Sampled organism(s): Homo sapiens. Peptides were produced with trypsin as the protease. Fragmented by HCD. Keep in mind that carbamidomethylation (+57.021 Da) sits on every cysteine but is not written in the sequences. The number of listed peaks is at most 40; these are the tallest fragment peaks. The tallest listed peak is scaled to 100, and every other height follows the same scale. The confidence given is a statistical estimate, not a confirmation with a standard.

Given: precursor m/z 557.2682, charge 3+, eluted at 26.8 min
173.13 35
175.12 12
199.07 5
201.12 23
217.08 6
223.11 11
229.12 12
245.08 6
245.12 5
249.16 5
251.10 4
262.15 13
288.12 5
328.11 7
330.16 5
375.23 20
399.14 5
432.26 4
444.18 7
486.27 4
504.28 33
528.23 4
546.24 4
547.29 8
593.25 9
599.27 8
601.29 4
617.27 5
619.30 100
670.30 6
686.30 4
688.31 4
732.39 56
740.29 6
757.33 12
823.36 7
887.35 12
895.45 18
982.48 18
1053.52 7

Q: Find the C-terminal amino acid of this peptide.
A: Residue: arginine (R).

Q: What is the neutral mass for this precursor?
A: The value is 1668.783 Da, the product of (m/z − 1.00728) and 3.

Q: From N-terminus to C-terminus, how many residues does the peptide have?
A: Peptide length = 15 residues.

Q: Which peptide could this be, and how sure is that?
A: TVESEAASYLDQ(deam)ISR (prob. 99%)

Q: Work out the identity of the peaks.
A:
173.13	a2
175.12	y1
199.07	int ES-H2O
201.12	b2
217.08	int ES
223.11	int SY-CO
229.12	int VE
245.08	int DQ(deam)
245.12	y2-NH3
251.10	int SY
262.15	y2
288.12	int SEA
330.16	b3
375.23	y3
486.27	y4-H2O
504.28	y4
528.23	b5-H2O
546.24	b5
599.27	b6-H2O
601.29	y5-H2O
617.27	b6
619.30	y5
670.30	b7-H2O
688.31	b7
732.39	y6
757.33	b8-H2O
895.45	y7
982.48	y8
1053.52	y9

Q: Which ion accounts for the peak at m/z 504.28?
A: m/z 504.28 = y4; the last 4 residues (QISR), charge 1+.

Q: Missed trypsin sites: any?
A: None present.